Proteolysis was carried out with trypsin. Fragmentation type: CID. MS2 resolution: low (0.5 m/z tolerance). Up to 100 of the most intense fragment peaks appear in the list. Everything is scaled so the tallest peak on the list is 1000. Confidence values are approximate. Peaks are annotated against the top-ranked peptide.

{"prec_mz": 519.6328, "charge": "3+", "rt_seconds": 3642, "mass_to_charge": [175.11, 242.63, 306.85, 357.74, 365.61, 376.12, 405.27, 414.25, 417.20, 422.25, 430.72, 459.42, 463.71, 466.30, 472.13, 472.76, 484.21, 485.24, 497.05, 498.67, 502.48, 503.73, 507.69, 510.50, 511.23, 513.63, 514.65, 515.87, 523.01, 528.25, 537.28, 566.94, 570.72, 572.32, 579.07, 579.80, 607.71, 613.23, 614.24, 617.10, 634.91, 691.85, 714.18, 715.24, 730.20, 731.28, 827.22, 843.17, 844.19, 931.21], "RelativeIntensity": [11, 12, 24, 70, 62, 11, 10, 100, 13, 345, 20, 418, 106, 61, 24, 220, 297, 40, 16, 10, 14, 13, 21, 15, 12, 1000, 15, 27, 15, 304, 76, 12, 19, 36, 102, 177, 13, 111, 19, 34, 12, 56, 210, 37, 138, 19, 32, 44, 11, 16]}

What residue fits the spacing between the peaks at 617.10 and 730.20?
Here the gap is 113.10, a match for leucine or isoleucine (L/I) with its residue mass of 113.08.

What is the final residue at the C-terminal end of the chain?
R = arginine.

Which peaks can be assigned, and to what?
y6²⁺ (357.74), b6²⁺ (365.61), y7²⁺ (414.25), b7²⁺ (422.25), b8-H2O²⁺ (463.71), b8²⁺ (472.76), y4 (484.21), y4 13C (485.24), parent-H2O³⁺ (513.63), b9-H2O²⁺ (528.25), b9²⁺ (537.28), y5 (613.23), y5 13C (614.24), b5 (617.10), b12²⁺ (691.85), y6 (714.18), y6 13C (715.24), b6 (730.20), b6 13C (731.28), y7 (827.22), b7 (843.17), b7 13C (844.19)

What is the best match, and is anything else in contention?
[TMT6plex]-GADSGLLTEPVIR (99%)